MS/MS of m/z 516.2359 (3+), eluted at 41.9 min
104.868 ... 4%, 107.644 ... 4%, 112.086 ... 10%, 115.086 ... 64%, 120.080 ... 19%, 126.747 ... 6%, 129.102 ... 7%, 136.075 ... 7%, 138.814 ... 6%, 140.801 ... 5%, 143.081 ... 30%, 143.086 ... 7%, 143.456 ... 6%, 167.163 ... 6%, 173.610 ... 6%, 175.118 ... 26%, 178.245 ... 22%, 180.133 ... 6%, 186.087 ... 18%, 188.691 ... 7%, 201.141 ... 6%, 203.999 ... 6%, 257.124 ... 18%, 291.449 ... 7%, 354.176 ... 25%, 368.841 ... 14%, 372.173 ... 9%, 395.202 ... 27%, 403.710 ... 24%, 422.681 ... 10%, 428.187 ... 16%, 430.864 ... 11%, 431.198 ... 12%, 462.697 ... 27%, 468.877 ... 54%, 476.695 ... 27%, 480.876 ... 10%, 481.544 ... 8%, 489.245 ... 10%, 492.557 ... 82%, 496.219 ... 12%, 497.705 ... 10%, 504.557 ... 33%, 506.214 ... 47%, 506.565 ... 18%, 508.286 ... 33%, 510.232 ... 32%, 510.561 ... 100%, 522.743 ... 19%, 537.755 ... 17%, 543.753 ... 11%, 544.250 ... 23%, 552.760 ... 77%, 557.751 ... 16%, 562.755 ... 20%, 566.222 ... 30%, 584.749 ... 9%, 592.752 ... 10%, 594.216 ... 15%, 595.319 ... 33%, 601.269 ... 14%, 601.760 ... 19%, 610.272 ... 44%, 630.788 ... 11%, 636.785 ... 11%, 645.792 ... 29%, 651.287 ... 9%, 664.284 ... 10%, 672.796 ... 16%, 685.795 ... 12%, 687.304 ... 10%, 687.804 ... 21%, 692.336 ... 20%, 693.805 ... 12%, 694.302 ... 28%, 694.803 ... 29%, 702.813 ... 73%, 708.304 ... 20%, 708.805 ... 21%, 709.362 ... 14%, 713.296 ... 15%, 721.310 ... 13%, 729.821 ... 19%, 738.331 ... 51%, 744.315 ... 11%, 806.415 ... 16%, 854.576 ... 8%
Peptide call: AANADLFPNSIYGR with a calcium ion in place of two protons (+37.947 Da) (unlocalised) (prob. 90%)
Labelled peaks:
510.56,precursor-17^3
492.56,y13^3
702.81,y12^2
115.09,a2
468.88,y12^3
738.33,y13^2
610.27,y10^2
595.32,y5
508.29,y4
510.23,precursor-18^3
143.08,b2
566.22,a6
694.80,y12-17^2 13C
645.79,y11^2
694.30,y12-17^2
395.20,y3
175.12,y1
403.71,y7^2
692.34,y6-17
729.82,y13-17^2
120.08,Imm-F
601.76,y10-17^2
257.12,b3
186.09,internal AN
806.42,y7
594.22,b6
601.27,y10-18^2
709.36,y6
431.20,y11^3 13C
693.81,y12-18^2
636.79,y11-18^2
430.86,y11^3
112.09,Imm-R-17
136.08,Imm-Y

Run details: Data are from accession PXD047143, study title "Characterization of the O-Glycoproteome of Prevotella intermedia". Derived from Prevotella intermedia ATCC 25611 = DSM 20706. Conditions of this sample: strain: ATCC 25611. Protein cleavage by trypsin. Run on Orbitrap Fusion Lumos.